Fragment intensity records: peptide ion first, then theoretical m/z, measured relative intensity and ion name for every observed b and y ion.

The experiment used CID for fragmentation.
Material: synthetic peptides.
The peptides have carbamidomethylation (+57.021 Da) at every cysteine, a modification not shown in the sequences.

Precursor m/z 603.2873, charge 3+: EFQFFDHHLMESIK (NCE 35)
174.118 1 y3++
238.639 1 y4++
260.197 2 y2
277.118 2 b2
304.160 1 y5++
347.229 4 y3
360.702 1 y6++
405.177 2 b3
429.231 2 y7++
476.203 2 b7++
476.271 2 y4
497.761 22 y8++
544.733 1 b8++
552.245 1 b4
555.274 29 y9++
601.275 1 b9++
607.312 5 y5
628.808 57 y10++
666.795 1 b10++
699.314 1 b5
702.342 100 y11++
720.396 5 y6
731.316 2 b11++
766.372 36 y12++
774.832 2 b12++
814.341 5 b6
831.375 3 b13++
857.455 2 y7
951.400 1 b7
994.514 1 y8
1088.458 1 b8
1109.541 1 y9
1548.658 1 b12

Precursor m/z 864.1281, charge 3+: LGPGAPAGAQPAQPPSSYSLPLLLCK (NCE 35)
267.159 1 y4++
268.166 1 b3
307.143 1 y2
325.187 2 b4
372.228 2 y6++
396.224 3 b5
420.228 2 y3
472.286 1 y8++
493.277 1 b6
533.312 1 y4
564.314 2 b7
597.334 2 y10++
621.336 3 b8
646.396 2 y5
689.376 1 y12++
692.373 5 b9
737.902 100 y13++
743.448 12 y6
801.932 11 y14++
820.431 19 b10
837.450 2 y15++
856.532 5 y7
885.977 7 y16++
917.484 2 b11
943.565 6 y8
950.006 5 y17++
985.524 3 y18++
988.521 8 b12
1049.554 4 y20++
1098.080 4 y21++
1106.628 3 y9
1116.580 55 b13
1133.599 3 y22++
1193.660 2 y10
1210.636 2 y24++
1213.632 3 b14
1239.146 2 y25++
1280.692 1 y11
1310.685 1 b15
1377.745 1 y12
1397.717 1 b16
1474.797 6 y13
1484.749 1 b17
1647.812 1 b18
1734.845 1 b19
1847.929 1 b20

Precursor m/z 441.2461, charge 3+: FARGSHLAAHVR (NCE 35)
137.597 1 y2++
175.119 6 y1
188.111 1 b3++
206.127 3 y3++
219.113 1 b2
241.645 7 y4++
260.137 6 b5++
274.187 5 y2
277.164 7 y5++
328.667 58 b6++
333.706 30 y6++
375.214 1 b3
385.209 67 b7++
402.235 2 y7++
411.246 24 y3
420.727 42 b8++
432.235 13 b4
456.246 12 b9++
474.262 2 y9++
482.283 48 y4
519.267 2 b5
524.775 9 b10++
552.313 4 y10++
553.320 100 y5
574.310 7 b11++
587.831 5 y11++
656.326 49 b6
666.405 17 y6
769.410 3 b7
840.448 1 b8
911.485 1 b9
947.517 1 y9
1048.544 1 b10

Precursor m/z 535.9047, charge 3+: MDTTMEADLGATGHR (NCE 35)
175.119 2 y1
185.103 2 y3++
235.627 1 y4++
247.075 12 b2
271.146 1 y5++
299.656 3 y6++
312.178 2 y2
348.122 6 b3
356.198 4 y7++
369.199 4 y3
413.712 3 y8++
449.170 10 b4
449.230 10 y9++
470.247 3 y4
513.752 18 y10++
579.272 28 y11++
580.211 5 b5
598.306 6 y6
629.796 21 y12++
680.320 100 y13++
709.253 4 b6
711.390 19 y7
716.298 6 b14++
737.833 84 y14++
780.290 2 b7
826.417 2 y8
895.317 3 b8
897.454 1 y9
1026.496 1 y10
1065.423 1 b10
1157.537 1 y11
1237.508 1 b12

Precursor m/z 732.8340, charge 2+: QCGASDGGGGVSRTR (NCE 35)
276.167 4 y2
289.096 2 b2
346.118 1 b3
366.709 1 y7++
395.220 1 y8++
417.155 2 b4
423.731 60 y9++
432.268 1 y3
481.244 5 y10++
504.187 1 b5
588.789 13 y13++
618.368 5 y5
619.214 38 b6
645.778 2 b14++
668.805 10 y14++
676.236 2 b7
732.411 1 y7
846.454 100 y9
847.300 21 b10
961.481 2 y10
1033.400 1 b12
1176.572 1 y13
1290.549 2 b14

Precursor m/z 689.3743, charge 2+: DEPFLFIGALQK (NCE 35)
245.077 3 b2
275.171 1 y2
315.203 1 y6++
342.130 1 b3
388.255 2 y3
459.293 8 y4
489.198 2 b4
516.314 20 y5
567.340 100 y10++
602.282 11 b5
629.398 10 y6
631.861 1 y11++
749.350 7 b6
776.466 19 y7
862.435 14 b7
889.551 6 y8
919.456 7 b8
990.493 3 b9
1036.619 2 y9
1103.577 3 b10
1133.672 9 y10
1231.636 3 b11

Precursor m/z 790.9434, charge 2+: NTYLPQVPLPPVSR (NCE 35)
262.151 1 y2
361.219 4 y3
379.161 22 b3
383.235 1 y7++
432.769 1 y8++
458.272 1 y4
492.245 23 b4
545.324 13 y10++
555.325 25 y5
589.298 1 b5
601.866 6 y11++
668.409 1 y6
683.398 7 y12++
717.357 3 b6
733.922 2 y13++
765.462 62 y7
816.425 23 b7
864.530 7 y8
913.478 1 b8
992.589 2 y9
1026.562 17 b9
1089.641 100 y10
1123.615 1 b10
1202.726 7 y11
1220.667 1 b11
1319.736 3 b12
1365.789 1 y12
1406.768 2 b13

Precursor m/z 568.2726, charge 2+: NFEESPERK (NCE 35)
262.119 37 b2
265.158 1 y4++
303.214 42 y2
308.674 1 y5++
373.196 9 y6++
391.161 37 b3
432.257 2 y3
437.717 24 y7++
495.220 6 b8++
511.251 37 y8++
520.204 17 b4
529.309 60 y4
607.236 10 b5
616.341 89 y5
704.289 1 b6
745.384 86 y6
833.331 17 b7
874.427 100 y7
989.432 12 b8
1021.495 1 y8

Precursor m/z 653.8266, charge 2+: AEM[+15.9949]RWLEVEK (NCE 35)
201.087 1 b2
276.155 10 y2
309.179 1 y5++
348.122 1 b3
375.224 22 y3
402.197 2 b6++
402.219 2 y6++
466.718 5 b7++
480.269 2 y7++
504.223 14 b4
504.266 14 y4
516.253 4 b8++
553.787 100 y8++
580.774 3 b9++
617.350 6 y5
618.308 5 y9++
690.303 3 b5
803.387 24 b6
803.430 24 y6
932.429 46 b7
959.531 1 y7
1031.498 49 b8
1106.566 1 y8
1160.541 37 b9

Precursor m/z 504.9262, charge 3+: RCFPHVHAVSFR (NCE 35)
159.073 6 b2++
175.119 6 y1
205.113 1 y3++
232.607 1 b3++
281.134 1 b4++
290.166 2 y5++
317.139 2 b2
322.187 3 y2
349.663 74 b5++
358.696 100 y6++
399.197 19 b6++
408.230 32 y7++
409.219 14 y3
464.207 13 b3
467.727 54 b7++
476.759 6 y8++
508.288 9 y4
525.286 5 y9++
552.780 11 b9++
561.260 7 b4
579.325 86 y5
596.296 3 b10++
598.820 1 y10++
669.830 2 b11++
678.835 6 y11++
698.319 47 b5
716.384 67 y6
797.388 55 b6
815.452 8 y7
934.446 1 b7
952.511 1 y8
1005.484 1 b8
1049.564 1 y9
1104.552 1 b9

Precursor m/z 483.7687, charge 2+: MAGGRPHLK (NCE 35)
147.113 13 y1
203.085 18 b2
260.106 35 b3
260.197 35 y2
285.644 4 b6++
354.174 28 b7++
354.219 28 y6++
397.256 36 y3
410.716 60 b8++
418.248 87 y8++
473.229 100 b5
494.309 43 y4
570.282 16 b6
650.410 4 y5
707.341 97 b7
707.431 97 y6
764.453 89 y7
820.425 88 b8
835.490 40 y8

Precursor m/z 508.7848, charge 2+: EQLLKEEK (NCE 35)
147.113 11 y1
258.108 95 b2
267.150 3 y4++
276.155 100 y2
371.193 28 b3
371.211 28 b6++
380.234 28 y6++
405.198 66 y3
435.732 43 b7++
444.263 94 y7++
484.277 35 b4
533.293 66 y4
612.372 9 b5
646.377 66 y5
741.414 96 b6
759.461 83 y6
870.457 47 b7
887.520 12 y7

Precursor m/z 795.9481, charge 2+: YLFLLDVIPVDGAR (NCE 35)
246.156 1 y2
277.155 3 b2
303.178 3 y3
364.208 1 y7++
418.204 2 y4
424.223 8 b3
471.256 1 y9++
517.273 1 y5
527.798 1 y10++
537.307 9 b4
584.340 1 y11++
614.326 100 y6
650.391 16 b5
657.874 2 y12++
714.417 1 y13++
727.410 48 y7
765.418 9 b6
826.478 14 y8
864.487 38 b7
941.505 43 y9
977.571 48 b8
1054.589 21 y10
1074.623 1 b9
1167.673 6 y11
1173.692 1 b10
1288.719 1 b11
1314.742 3 y12
1345.740 1 b12
1416.777 1 b13
1427.826 1 y13

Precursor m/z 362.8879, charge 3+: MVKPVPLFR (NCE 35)
161.597 1 y2++
175.119 1 y1
180.109 1 b3++
218.139 1 y3++
231.116 5 b2
266.666 100 y4++
278.170 22 b5++
316.200 1 y5++
322.187 21 y2
326.696 18 b6++
383.238 12 b7++
428.774 28 y7++
435.271 20 y3
456.264 1 b4
478.308 39 y8++
532.324 39 y4
555.332 29 b5
631.393 1 y5
728.445 6 y6
765.469 1 b7